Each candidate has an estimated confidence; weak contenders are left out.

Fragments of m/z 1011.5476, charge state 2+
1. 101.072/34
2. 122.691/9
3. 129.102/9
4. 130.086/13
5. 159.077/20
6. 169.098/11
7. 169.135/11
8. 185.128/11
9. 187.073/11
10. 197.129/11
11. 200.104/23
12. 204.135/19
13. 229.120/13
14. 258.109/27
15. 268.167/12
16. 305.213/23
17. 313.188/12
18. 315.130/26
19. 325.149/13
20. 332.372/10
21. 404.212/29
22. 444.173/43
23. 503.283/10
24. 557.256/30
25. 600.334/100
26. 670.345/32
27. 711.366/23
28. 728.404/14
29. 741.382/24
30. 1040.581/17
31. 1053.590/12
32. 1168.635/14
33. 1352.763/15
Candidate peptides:
1) DAQELLAIQAAAVQPVAE(+57.02)K, tentative, 45%
2) DAQELLAIQAAAVQPVAEK(+57.02), speculative, 25%
3) other, speculative, 30%
Same sequence; the site is what is uncertain.
Peak identities, assuming the first:
mz,ion
600.334,y5
444.173,b4
101.072,Imm-Q
670.345,b6
557.256,b5
404.212,y3
258.109,internal-QE
315.130,b3
741.382,b7
200.104,internal-AQ
711.366,y6-NH3
159.077,a2
1040.581,y10
1352.763,y13
1168.635,y11
728.404,y6
130.086,y1-NH3
268.167,internal-PVA
313.188,internal-AIQ
187.073,b2
185.128,internal-LA
197.129,internal-PV
169.135,internal-PV-CO
503.283,y4
129.102,y1-H2O

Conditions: The analysed material came from Cupriavidus necator H16. Experimental condition: strain: Re2058/pCB113 (derived from H16); material: promoter pull-down eluate from crude protein extract; medium: mineral salts medium with canola oil and urea; treatment: promoter DNA pull-down. The peptides result from digestion with trypsin. The data come from Q Exactive HF. Charge deconvolution was applied to those fragments whose charge was readable.